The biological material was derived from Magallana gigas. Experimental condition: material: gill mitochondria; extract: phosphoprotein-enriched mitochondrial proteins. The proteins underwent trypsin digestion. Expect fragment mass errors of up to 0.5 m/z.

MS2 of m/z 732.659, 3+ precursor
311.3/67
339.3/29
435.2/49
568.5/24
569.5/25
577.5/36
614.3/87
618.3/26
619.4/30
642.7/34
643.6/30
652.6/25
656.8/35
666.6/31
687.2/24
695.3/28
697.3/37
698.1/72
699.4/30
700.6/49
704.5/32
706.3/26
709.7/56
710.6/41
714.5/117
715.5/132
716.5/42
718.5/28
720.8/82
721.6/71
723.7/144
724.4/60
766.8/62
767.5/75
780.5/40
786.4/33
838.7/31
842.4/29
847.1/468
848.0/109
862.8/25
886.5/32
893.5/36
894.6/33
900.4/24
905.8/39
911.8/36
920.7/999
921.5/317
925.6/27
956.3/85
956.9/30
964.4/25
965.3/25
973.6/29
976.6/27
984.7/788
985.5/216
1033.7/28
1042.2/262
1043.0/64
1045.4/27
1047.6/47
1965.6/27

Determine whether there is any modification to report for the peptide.
Yes, list carbamidomethylation on C6.

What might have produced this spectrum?
LDGAFC(+57.02)DYTEEDKMNFLK
Posterior probability: 0.99

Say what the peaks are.
b4-H2O (339.3) | y9^2 (577.5) | y14^3 (614.3) | y16^3 (656.8) | y12^2 (766.8) | y6 (780.5) | y13^2 (847.1) | b15-H2O^2 (886.5) | y14^2 (920.7) | y15^2 (956.3) | y16^2 (984.7) | y17^2 (1042.2)

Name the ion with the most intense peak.
At m/z 920.7 the ion is y14^2, which denotes the last 14 residues (FCDYTEEDKMNFLK), charge 2+.

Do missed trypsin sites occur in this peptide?
Missed after K13; count 1.

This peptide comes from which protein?
Uridine phosphorylase 2 (CGI_10001818, K1QGJ2), residues 220 to 237 (not unique: other genes encoding it, 1).

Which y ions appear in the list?
y6, y9, y12, y13, y14, y15, y16 and y17.